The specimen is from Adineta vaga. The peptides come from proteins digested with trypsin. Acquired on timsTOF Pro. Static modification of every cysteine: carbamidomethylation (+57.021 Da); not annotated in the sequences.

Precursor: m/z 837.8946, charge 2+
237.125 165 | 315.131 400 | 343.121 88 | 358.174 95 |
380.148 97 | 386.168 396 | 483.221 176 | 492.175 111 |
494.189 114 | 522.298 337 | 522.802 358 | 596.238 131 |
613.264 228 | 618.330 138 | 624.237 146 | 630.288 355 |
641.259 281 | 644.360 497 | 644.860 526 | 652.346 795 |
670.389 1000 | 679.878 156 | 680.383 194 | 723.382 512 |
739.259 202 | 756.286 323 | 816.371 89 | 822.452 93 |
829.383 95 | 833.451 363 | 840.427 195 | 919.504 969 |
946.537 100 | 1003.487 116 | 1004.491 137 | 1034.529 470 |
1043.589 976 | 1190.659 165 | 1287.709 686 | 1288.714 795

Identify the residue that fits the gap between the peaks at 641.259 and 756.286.
That is a gap of 115.027, so it matches aspartate (D) (residue mass 115.027).

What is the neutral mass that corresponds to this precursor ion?
(m/z − 1.00728) × 2 = 1673.775 Da.

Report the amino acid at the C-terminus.
The residue is lysine (K).

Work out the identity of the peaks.
ion	m/z
y6	652.346
y7	723.382
y8	822.452
y9	919.504
y10	1034.529
b3	380.148
b4	494.189
b5	641.259
b6	756.286
b5-NH3	624.237
b6-NH3	739.259
a2	237.125
a5	613.264
precursor-NH3^2+	829.383
DNFD internal	492.175

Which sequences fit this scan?
* TYDNFDPVAPFGGFK (confidence 99%)